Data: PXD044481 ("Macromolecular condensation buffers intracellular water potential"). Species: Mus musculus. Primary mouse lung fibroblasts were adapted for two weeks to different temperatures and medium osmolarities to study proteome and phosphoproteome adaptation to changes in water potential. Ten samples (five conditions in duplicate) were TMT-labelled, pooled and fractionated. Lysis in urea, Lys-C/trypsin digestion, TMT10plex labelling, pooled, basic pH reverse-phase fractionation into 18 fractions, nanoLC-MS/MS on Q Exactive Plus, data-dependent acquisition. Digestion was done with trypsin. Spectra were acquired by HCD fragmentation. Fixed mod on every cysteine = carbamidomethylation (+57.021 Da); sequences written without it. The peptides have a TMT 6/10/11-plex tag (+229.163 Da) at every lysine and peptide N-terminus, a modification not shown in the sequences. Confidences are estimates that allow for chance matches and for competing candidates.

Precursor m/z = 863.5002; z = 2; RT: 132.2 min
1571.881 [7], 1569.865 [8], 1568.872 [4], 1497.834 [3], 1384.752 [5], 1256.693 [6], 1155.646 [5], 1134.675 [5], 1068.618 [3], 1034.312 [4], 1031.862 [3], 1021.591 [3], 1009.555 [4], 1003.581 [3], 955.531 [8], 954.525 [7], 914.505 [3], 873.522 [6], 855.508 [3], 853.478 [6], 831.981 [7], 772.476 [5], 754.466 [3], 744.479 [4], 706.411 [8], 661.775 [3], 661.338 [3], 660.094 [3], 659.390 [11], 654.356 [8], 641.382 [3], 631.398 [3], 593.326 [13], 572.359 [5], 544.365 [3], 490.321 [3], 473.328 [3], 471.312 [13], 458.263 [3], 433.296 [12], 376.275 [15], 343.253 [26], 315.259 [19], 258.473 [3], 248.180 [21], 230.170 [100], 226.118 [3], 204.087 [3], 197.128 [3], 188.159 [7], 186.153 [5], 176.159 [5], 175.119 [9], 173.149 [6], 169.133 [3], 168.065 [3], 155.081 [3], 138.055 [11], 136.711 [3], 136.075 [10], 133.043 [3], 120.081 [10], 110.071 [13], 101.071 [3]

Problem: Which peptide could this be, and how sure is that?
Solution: IQTSITFLCGK
Confidence in the match: secure, 99%

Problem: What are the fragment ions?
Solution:
mz,ion
376.28,y1+ +K
433.30,y2+ +G
593.33,y3+ +C
706.41,y4+ +L
853.48,y5+ +F
954.53,y6+ +T
343.25,b1+ +I
471.31,b2+ +Q
572.36,b3+ +T
659.39,b4+ +S
772.48,b5+ +I
873.52,b6+ +T
641.38,b4-H2O+
754.47,b5-H2O+
855.51,b6-H2O+
315.26,a1+
544.37,a3+
631.40,a4+
744.48,a5+
101.07,Imm-Q
120.08,Imm-F
133.04,Imm-C(cam)
230.17,cleaved tag
955.53,y6+ M+1

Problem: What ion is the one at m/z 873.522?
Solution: Peak at m/z 873.522, assigned b6+: the first 6 residues (IQTSIT), charge 1+.

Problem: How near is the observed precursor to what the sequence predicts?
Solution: The mass error is -2.4 ppm, as the calculated m/z is 863.5023.